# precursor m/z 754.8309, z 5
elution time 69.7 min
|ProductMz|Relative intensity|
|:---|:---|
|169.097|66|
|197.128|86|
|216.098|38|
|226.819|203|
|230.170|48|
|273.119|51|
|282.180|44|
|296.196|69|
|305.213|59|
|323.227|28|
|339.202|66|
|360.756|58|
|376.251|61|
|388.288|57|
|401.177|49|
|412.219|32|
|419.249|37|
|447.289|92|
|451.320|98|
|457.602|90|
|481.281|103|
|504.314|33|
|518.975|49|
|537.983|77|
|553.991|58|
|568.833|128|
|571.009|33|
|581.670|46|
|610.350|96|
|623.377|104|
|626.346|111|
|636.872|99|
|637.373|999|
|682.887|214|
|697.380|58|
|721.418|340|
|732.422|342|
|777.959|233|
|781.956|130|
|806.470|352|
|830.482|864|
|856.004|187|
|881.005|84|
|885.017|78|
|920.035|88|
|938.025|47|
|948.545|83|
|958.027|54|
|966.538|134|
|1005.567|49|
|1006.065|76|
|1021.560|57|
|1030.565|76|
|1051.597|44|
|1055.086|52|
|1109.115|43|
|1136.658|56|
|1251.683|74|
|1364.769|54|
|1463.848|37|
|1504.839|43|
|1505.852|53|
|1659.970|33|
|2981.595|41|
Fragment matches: 360.756 -> y3^2; 504.314 -> y6^2; 1136.658 -> y7; 568.833 -> y7^2; 1251.683 -> y8; 626.346 -> y8^2; 1364.769 -> y9; 682.887 -> y9^2; 1463.848 -> y10; 732.422 -> y10^2; 781.956 -> y11^2; 1659.970 -> y12; 830.482 -> y12^2; 553.991 -> y12^3; 881.005 -> y13^2; 938.025 -> y14^2; 966.538 -> y15^2; 1030.565 -> y17^2; 376.251 -> b1; 447.289 -> b2; 610.350 -> b3; 697.380 -> b4; 637.373 -> b7^2; 721.418 -> b9^2; 777.959 -> b10^2; 806.470 -> b11^2; 856.004 -> b12^2; 920.035 -> b14^2; 948.545 -> b15^2; 1005.567 -> b16^2; 958.027 -> y15-NH3^2; 1021.560 -> y17-H2O^2; 169.097 -> int PA; 197.128 -> int PV; 216.098 -> int NT; 273.119 -> int GNT; 282.180 -> int PAI; 296.196 -> int PVV; 339.202 -> int PAIG; 412.219 -> int NTPV; 305.213 -> intact tag; 1006.065 -> b16^2 13C
Match: [+304.2071]-AAYSSGK[+304.2071]PAIGVGAGNTPVVIDETADIK[+304.2071]R
Confidence: near certain
Close rivals: none
Chemical formula: C148[13C]21H280N38[15N]6O51
Intensity explained: 80%
Backbone bonds with an ion: 20 of 28
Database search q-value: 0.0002
Precursor neutral mass: 3769.118 Da
Order not shown by the fragments: S5-K7, P8-A9, G13-A14, T24-D26, I27-R29

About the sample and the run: The digesting enzyme was trypsin. The measurements were made on Orbitrap Fusion Lumos.